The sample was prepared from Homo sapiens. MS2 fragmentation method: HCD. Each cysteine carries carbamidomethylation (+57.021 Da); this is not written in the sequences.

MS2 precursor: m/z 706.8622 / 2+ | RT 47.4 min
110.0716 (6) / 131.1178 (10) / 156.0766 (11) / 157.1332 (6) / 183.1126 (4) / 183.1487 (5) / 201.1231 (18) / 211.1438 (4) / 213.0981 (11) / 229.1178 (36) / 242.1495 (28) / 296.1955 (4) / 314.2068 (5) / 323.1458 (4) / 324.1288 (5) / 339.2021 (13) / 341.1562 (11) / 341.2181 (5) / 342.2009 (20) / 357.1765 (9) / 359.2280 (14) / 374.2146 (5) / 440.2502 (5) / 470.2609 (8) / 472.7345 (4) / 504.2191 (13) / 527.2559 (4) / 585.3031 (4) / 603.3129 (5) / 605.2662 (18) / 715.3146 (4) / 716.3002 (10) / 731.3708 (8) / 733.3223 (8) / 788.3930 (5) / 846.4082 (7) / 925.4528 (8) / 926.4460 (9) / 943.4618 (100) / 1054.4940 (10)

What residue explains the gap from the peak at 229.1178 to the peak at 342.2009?
Gap: 113.0831 | Match: leucine or isoleucine (L/I) | Residue mass: 113.0841

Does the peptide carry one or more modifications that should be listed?
The answer is no.

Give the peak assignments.
y1 (156.08) | y2 (213.10) | y3 (341.16) | y4 (504.22) | y5 (605.27) | y6 (733.32) | y7 (846.41) | y8 (943.46) | b2 (229.12) | b3 (342.20) | b4 (470.26) | y3-H2O (323.15) | y3-NH3 (324.13) | y6-H2O (715.31) | y6-NH3 (716.30) | y8-H2O (925.45) | y9-NH3 (1054.49) | y9-H2O++ (527.26) | a2 (201.12) | a3 (314.21) | internal-PL-CO (183.15) | internal-PL (211.14) | internal-LQ (242.15) | internal-LQP (339.20) | internal-DLQ (357.18) | internal-PLQT (440.25) | internal-PLQTY (603.31) | internal-PLQTYQ (731.37) | immonium H (110.07)

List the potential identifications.
1. LDLQPLQTYQGH (0.99)

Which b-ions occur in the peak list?
b2, b3 and b4.